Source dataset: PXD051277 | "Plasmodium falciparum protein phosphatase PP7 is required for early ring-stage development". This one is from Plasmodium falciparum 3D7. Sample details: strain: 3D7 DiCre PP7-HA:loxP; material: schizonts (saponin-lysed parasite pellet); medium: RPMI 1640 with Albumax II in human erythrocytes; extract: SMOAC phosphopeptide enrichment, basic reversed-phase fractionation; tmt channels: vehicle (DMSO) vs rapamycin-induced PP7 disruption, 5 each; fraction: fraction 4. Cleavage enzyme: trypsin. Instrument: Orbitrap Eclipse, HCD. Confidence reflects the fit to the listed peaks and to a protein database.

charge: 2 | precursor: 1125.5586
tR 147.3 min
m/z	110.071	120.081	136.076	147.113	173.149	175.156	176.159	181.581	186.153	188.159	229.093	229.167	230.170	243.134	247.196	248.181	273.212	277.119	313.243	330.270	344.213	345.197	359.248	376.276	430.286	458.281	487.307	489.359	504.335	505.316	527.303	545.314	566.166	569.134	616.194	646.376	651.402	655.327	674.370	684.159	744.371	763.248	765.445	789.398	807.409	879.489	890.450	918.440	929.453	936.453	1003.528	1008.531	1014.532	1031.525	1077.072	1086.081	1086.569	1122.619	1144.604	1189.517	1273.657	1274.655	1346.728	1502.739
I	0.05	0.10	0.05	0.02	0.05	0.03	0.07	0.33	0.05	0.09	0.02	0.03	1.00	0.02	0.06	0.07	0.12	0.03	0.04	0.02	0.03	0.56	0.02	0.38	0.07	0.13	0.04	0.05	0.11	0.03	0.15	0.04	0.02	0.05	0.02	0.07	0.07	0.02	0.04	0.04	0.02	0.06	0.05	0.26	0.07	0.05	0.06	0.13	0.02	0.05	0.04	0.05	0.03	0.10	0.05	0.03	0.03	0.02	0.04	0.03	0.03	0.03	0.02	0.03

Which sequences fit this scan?
1. (+229.16)-DLS(+79.97)FDELLENNFQK(+229.16) (confidence 99%)

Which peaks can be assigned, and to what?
[(120.081, "imm. F"), (229.093, "int NN"), (230.170, "tag ion"), (243.134, "int EL"), (345.197, "b1+"), (359.248, "y1-NH3+"), (376.276, "y1+"), (430.286, "a2+"), (458.281, "b2+"), (487.307, "y2-NH3+"), (504.335, "y2+"), (527.303, "b3-H3PO4+"), (651.402, "y3+"), (674.370, "b4-H3PO4+"), (765.445, "y4+"), (789.398, "b5-H3PO4+"), (879.489, "y5+"), (918.440, "b6-H3PO4+"), (1008.531, "y6+"), (1031.525, "b7-H3PO4+"), (1144.604, "b8-H3PO4+"), (1273.657, "b9-H3PO4+"), (1274.655, "b9-H3PO4+ M+1")]

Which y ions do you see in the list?
y1, y2, y3, y4, y5 and y6.

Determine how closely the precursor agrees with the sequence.
The calculated m/z is 1125.5584, so the error is +0.2 ppm.

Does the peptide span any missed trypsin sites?
It has none.

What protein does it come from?
Major facilitator superfamily domain-containing protein, putative (PF3D7_1203400, Q8I611), residues 927 to 940.